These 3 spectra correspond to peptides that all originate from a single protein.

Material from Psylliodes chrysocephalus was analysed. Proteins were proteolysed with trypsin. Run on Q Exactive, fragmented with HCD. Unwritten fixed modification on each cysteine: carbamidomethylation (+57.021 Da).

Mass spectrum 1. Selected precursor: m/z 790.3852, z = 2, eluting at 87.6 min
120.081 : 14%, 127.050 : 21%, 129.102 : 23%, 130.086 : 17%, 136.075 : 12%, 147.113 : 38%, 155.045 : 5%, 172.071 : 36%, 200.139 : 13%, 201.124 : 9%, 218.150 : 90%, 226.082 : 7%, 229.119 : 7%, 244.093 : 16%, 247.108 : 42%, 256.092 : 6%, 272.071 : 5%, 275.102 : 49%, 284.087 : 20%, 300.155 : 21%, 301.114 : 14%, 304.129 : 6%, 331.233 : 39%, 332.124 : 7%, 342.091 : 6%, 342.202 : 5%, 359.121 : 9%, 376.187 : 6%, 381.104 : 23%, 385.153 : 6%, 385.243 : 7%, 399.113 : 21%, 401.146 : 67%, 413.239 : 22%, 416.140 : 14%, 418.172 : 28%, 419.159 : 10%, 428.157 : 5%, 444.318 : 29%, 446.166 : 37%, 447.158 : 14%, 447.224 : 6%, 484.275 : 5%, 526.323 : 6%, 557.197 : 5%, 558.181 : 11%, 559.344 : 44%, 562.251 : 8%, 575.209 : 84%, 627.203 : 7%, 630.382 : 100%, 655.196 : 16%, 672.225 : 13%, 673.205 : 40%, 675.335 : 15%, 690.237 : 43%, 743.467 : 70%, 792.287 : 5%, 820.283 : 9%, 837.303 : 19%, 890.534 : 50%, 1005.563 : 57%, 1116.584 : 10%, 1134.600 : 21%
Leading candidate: (-17.03)-QYGNEDFLADLIAK
Match confidence: almost certain, 99%
Peak identities:
120.081 F immonium
129.102 y1-18
130.086 y1-17
136.075 Y immonium
147.113 y1
172.071 int GN
200.139 y2-18
201.124 y2-17
218.150 y2
226.082 int NE-18
229.119 int DL
244.093 int NE
247.108 a2
275.102 b2
300.155 int LAD
301.114 int GNE
304.129 a3
331.233 y3
332.124 b3
342.202 int DLI
359.121 int NED
376.187 int DFL
413.239 int LADL
416.140 int GNED
418.172 a4
428.157 b4-18
444.318 y4
446.166 b4
447.224 int DFLA
557.197 b5-18
558.181 b5-17
559.344 y5
575.209 b5
630.382 y6
672.225 b6-18
673.205 b6-17
690.237 b6
743.467 y7
820.283 b7-17
837.303 b7
890.534 y8
1005.563 y9
1116.584 y10-18
1134.600 y10

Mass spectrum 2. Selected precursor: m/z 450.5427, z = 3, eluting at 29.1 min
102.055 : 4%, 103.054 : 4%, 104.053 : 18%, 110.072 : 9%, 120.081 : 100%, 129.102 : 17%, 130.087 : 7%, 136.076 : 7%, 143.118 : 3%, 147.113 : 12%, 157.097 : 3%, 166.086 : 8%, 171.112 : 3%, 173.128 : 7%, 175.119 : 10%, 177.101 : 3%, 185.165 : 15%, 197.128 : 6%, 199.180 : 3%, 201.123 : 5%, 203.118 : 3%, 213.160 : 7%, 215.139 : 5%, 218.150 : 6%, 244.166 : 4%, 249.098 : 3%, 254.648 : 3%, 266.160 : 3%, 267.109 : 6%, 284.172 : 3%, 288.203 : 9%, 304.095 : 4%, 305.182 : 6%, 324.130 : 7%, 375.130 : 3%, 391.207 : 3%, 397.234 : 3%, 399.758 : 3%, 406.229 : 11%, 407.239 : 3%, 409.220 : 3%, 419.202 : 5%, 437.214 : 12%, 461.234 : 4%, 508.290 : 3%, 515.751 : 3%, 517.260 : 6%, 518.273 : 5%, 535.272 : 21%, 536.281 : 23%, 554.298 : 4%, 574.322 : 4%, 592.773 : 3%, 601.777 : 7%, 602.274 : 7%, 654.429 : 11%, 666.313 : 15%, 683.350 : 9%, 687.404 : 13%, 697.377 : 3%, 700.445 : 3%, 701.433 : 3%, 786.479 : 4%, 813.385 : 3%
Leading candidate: FGDMAMHYLHK
Match confidence: almost certain, 99%
Peak identities:
104.053 M immonium
110.072 H immonium
120.081 F immonium
129.102 y1-18
130.087 y1-17
136.076 Y immonium
147.113 y1
177.101 a2
266.160 y2-18
284.172 y2
304.095 int GDM
375.130 int GDMA
515.751 y8^2
592.773 y10-18^2
601.777 y10^2
602.274 y10^2 13C
697.377 y5
Probably mixed in: EHGLVFMETSAK, 3+, precursor 450.22. Ions: y2 218.150, b2 267.109, y3 305.182, b3 324.130, y4 406.229, b4 437.214, y5 535.272, b5 536.281, y6 666.313, b6 683.350, y7 813.385

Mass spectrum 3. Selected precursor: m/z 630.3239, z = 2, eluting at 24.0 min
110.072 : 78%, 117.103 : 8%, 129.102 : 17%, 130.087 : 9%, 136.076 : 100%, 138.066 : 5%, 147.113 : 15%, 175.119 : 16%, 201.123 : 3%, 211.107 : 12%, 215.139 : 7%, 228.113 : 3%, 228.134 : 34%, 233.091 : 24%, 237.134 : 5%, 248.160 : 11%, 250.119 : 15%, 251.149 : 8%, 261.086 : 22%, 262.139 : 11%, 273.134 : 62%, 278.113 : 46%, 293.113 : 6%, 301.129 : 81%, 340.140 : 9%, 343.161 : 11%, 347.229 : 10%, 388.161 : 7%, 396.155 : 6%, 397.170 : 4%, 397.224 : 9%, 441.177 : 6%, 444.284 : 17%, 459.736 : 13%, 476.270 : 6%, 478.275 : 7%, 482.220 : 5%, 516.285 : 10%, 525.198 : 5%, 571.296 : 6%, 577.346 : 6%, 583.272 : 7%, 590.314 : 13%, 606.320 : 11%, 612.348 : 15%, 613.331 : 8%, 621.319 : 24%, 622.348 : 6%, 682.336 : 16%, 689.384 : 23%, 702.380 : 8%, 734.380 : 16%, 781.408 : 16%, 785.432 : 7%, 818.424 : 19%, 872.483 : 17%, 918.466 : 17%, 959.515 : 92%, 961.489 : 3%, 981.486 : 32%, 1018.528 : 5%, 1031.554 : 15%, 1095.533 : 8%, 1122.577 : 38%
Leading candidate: HYSGLEEAVVR
Match confidence: almost certain, 99%
Peak identities:
110.072 H immonium
136.076 Y immonium
175.119 y1
273.134 a2
301.129 b2
388.161 b3
621.319 prec-18^2
702.380 y6
872.483 y8
959.515 y9
1122.577 y10
Probably mixed in: YNYEVNEVTK, 2+, precursor 629.80. Ions: y1 147.113, y2 248.160, b2 278.113, y3 347.229, b3 441.177, y4 476.270, y5 590.314, y6 689.384, y7 818.424, y8 981.486, y9 1095.533

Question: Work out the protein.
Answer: T-complex protein 1 subunit theta (PSYICH_LOCUS4085, A0A9P0CHY5).

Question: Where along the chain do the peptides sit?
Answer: HYSGLEEAVVR (21-31), QYGNEDFLADLIAK (172-185), FGDMAMHYLHK (297-307).

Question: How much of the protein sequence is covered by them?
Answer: They cover 36 of 544 residues (7%).